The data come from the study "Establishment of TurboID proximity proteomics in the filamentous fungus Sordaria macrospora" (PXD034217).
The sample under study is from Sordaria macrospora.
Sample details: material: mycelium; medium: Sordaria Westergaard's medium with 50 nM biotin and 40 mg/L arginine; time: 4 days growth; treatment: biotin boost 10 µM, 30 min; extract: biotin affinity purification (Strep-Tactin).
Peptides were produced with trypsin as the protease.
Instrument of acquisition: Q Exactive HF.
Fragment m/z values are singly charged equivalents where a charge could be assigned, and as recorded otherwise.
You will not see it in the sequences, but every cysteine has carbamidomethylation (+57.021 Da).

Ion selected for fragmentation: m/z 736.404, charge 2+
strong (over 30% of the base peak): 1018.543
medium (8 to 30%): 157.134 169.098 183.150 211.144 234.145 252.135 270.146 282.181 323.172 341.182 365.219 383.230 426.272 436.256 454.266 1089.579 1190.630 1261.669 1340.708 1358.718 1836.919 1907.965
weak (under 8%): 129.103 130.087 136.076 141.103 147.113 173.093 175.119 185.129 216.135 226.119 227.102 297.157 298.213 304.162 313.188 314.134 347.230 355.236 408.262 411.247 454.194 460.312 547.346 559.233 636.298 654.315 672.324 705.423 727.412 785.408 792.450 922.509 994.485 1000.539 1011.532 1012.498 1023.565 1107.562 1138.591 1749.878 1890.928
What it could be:
  LPATAPESSASILSK (confidence 99%)
PTMs: none
Formula: C64H110N16O23
Calculated mass: 1470.7930 Da
Bond coverage: 11 of 14
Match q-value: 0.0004
Protein match: mitochondrial processing peptidase (SMACR_05811, A0A8S8ZMY7)
Residues: 181-195
Taxon: Sordaria macrospora
Order not shown by the fragments: P6-E7, S8-A10
Labelled peaks: y1-H2O = 129.103, y1-NH3 = 130.087, internal-PA-CO = 141.103, y1 = 147.113, internal-PA = 169.098, internal-AT = 173.093, a2 = 183.150, b2 = 211.144, y2-H2O = 216.135, internal-PE = 227.102, y2 = 234.145, internal-PAT-H2O = 252.135, internal-PAT = 270.146, b3 = 282.181, internal-PES = 314.134, internal-PATA = 341.182, y3 = 347.230, a4 = 355.236, b4-H2O = 365.219, b4 = 383.230, a5 = 426.272, b5-H2O = 436.256, b5 = 454.266, y4 = 460.312, y5 = 547.346, internal-PESSAS = 559.233, y8 = 792.450, b11-H2O = 994.485, y10-H2O = 1000.539, b11 = 1012.498, y10 = 1018.543, y11 = 1089.579, b12-H2O = 1107.562, y12 = 1190.630, y13 = 1261.669, y14-H2O = 1340.708, y14 = 1358.718